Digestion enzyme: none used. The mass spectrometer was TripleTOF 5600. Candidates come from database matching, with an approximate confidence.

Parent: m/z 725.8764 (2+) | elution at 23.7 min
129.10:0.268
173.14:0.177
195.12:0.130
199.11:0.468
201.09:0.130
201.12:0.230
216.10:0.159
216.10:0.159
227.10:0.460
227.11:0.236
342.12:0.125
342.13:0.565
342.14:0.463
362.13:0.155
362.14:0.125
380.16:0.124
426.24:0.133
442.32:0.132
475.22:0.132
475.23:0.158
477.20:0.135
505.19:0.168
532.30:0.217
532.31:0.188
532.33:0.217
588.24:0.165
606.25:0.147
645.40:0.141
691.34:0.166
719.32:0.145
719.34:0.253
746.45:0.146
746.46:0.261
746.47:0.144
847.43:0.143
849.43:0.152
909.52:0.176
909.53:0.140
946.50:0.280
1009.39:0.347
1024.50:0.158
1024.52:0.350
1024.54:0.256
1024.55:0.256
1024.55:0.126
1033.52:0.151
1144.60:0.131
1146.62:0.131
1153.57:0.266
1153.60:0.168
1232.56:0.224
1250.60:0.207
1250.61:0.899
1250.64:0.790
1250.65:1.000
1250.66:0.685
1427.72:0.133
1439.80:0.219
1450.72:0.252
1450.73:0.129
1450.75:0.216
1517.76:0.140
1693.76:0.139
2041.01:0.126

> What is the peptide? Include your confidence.
LSPEDYTLKVSQA (secure, 99%)

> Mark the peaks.
532.31 (y5); 645.40 (y6); 746.45 (y7); 909.52 (y8); 1024.54 (y9); 1153.57 (y10); 1250.61 (y11); 201.12 (b2); 1146.62 (b10); 201.09 (y2-NH3); 1450.75 (p)

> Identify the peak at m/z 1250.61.
The ion at m/z 1250.61 is y11, corresponding to the last 11 residues (PEDYTLKVSQA), charge 1+.

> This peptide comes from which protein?
Cathepsin D (CTSD, P07339), residues 349 to 361.

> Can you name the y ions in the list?
y5, y6, y7, y8, y9, y10 and y11.